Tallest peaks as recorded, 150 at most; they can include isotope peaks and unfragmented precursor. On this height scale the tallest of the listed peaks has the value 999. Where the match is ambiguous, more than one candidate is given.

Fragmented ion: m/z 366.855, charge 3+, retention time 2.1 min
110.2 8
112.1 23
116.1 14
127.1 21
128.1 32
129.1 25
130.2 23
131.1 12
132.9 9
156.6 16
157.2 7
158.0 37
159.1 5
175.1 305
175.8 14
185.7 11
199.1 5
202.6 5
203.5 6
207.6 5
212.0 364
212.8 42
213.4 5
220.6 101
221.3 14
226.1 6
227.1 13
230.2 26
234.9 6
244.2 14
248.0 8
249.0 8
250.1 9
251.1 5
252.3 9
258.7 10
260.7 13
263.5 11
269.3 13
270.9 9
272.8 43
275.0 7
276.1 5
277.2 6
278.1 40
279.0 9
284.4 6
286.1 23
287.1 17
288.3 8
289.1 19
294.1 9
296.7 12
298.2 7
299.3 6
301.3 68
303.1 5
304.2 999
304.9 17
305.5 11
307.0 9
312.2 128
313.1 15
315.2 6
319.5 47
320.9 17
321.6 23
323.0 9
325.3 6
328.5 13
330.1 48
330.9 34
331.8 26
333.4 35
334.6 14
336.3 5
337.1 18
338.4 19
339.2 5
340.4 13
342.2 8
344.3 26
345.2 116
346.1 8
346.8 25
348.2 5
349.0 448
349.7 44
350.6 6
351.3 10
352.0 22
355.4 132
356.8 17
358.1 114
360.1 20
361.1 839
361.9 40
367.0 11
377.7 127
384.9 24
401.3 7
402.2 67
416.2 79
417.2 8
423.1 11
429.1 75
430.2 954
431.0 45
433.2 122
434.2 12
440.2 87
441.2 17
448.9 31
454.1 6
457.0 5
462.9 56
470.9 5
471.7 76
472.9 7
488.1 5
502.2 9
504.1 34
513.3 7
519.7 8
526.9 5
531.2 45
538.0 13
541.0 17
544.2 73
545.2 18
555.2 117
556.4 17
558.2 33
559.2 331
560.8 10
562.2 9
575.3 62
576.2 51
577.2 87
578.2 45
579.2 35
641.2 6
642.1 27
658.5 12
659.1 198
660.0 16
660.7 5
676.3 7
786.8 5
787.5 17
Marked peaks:
y1 175.1
y3++ 220.6
y4++ 278.1
y2 312.2
b1 345.2
precursor-H2O+++ 361.1
y6++ 377.7
b2 416.2
b2 13C 417.2
y3 440.2
y3 13C 441.2
b6++ 462.9
b3 544.2
b3 13C 545.2
y4 555.2
y4 13C 556.4
b4 659.1
b4 13C 660.0
Ranked matches:
- [TMT6plex]-DAQDQHR (0.99)
Mods: a TMT 6/10/11-plex tag on the N-terminus | Chemical formula: C41[13C]4H72N15[15N]O16 | Theoretical neutral mass: 1097.5417 Da | Share of listed intensity explained: 29% | Neutral mass: 1097.543 Da | Residues whose order the peaks leave open: none

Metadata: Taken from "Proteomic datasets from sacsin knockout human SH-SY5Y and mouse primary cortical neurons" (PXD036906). Organism of origin: Mus musculus. Digestion: trypsin. Acquired with CID fragmentation. The fragment scans are low resolution (about ±0.5 m/z).